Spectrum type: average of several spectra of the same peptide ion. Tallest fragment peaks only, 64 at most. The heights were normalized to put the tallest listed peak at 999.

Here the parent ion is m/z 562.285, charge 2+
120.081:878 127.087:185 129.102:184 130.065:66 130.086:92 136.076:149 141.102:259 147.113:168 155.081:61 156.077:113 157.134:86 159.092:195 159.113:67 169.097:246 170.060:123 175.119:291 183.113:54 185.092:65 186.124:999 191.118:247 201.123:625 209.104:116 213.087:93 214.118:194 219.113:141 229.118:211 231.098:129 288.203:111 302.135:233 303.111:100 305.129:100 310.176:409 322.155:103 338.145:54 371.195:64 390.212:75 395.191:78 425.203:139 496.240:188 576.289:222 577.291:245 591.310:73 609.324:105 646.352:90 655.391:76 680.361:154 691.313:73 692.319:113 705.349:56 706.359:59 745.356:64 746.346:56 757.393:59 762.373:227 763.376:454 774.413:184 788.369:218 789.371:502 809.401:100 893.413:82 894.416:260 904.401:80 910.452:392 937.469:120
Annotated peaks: 147.11: y1, 310.18: y2, 425.20: y3, 496.24: y4, 609.32: y5, 680.36: y6, 809.40: y7, 910.45: y8, 214.12: b2, 129.10: y1-H2O, 130.09: y1-NH3, 591.31: y5-H2O, 186.12: a2, 302.14: int(TEA), 371.20: int(AIAD), 136.08: Y immonium
Proposed peptide: NVTEAIADYK
Chance of being right: 0.99
Modifications: none
Cleavages seen: 8 of 9
Order not shown by the fragments: N1-V2

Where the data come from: Organism(s): Escherichia coli. MS2 fragmentation method: HCD.